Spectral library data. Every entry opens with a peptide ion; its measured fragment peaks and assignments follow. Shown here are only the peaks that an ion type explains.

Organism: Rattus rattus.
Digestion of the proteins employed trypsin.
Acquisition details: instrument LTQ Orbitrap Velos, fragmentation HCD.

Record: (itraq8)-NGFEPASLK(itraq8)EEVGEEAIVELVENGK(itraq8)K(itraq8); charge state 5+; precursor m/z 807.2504
```text
[102.055,17] immonium E
[187.071,21] int. GE
[229.118,30] int. EV
[305.210,20] whole tag
[316.114,16] int. GEE
[342.202,20] int. IVE
[419.253,20] b1
[451.315,41] y1
[470.821,82] y3(2+)
[476.274,27] b2
[583.850,14] y5-NH3(2+)
[592.361,13] y5(2+)
[623.342,32] b3
[752.385,100] b4
[776.946,39] b9(2+)
[841.474,23] b10(2+)
[905.989,68] b11(2+)
[955.524,50] b12(2+)
[1048.562,23] b14(2+)
[1113.076,32] b15(2+)
[1113.579,50] b15(2+)+i
[1148.597,83] b16(2+)
[1205.140,23] b17(2+)
[1205.641,38] b17(2+)+i
```
Estimated confidence: 0.90

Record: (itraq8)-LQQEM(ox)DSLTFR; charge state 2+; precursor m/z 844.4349
```text
[101.071,18] immonium Q
[112.087,22] immonium R-NH3
[158.092,58] y1-NH3
[175.119,100] y1
[305.161,41] y2-NH3
[322.187,35] y2
[390.300,15] a1
[406.207,16] y3-NH3
[418.294,51] b1
[546.354,23] b2
[623.351,59] y5
```
Estimated confidence: 0.99

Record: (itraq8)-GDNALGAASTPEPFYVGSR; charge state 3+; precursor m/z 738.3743
```text
[102.055,21] immonium E
[136.076,57] immonium Y
[175.119,48] y1
[245.128,29] y2-NH3
[305.208,18] whole tag
[362.230,17] b1
[408.190,21] int. PFY
[477.259,34] b2
[591.301,73] b3
[634.341,20] a4
[662.339,100] b4
[775.425,17] b5
[825.428,54] y7
[832.447,29] b6
[1051.515,30] y9
```
Estimated confidence: 0.99